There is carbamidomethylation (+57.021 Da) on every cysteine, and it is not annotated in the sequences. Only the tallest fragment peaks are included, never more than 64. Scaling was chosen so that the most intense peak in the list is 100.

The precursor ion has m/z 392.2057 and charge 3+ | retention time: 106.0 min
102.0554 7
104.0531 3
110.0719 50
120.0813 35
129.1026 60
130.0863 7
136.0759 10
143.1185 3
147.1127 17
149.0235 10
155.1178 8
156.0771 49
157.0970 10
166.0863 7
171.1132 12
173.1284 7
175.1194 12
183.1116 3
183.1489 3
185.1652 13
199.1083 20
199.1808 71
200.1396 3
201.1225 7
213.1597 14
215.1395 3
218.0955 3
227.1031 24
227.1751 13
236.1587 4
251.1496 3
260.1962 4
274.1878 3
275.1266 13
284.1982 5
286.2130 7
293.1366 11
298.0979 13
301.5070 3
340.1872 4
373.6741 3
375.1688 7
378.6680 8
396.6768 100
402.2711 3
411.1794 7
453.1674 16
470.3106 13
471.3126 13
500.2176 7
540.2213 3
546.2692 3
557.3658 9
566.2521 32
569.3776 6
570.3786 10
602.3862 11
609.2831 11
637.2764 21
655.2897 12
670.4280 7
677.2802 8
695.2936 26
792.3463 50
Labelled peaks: 396.68 is y6²⁺, 199.18 is a2, 129.10 is int. GV-CO, 110.07 is immonium H, 792.35 is y6, 156.08 is y1, 566.25 is y4, 695.29 is y5, 227.10 is int. PE, 637.28 is int. PELCH, 199.11 is int. PE-CO, 453.17 is y3, 275.13 is y2-H2O, 298.10 is int. CH, 227.18 is b2, 171.11 is int. LG, 293.14 is y2, 157.10 is int. GV, 677.28 is y5-H2O, 411.18 is int. LCH, 500.22 is int. PELC, 102.06 is immonium E, 284.20 is b3, 340.19 is int. PEL, 143.12 is int. LG-CO, 540.22 is int. ELCH
Sequences that fit: {"LLGVPELCHH": "very strong"}
Precursor mass error: -1.0 ppm; Organism: Gallus gallus; Precursor neutral mass: 1173.595 Da; Cleavage: one end was not made by the enzyme; Residues whose order the peaks leave open: none

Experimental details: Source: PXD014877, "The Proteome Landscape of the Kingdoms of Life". The sample: organism: Gallus gallus; fraction: high-pH fraction 7. enzyme=trypsin. The instrument was Q Exactive, and the fragmentation method was HCD.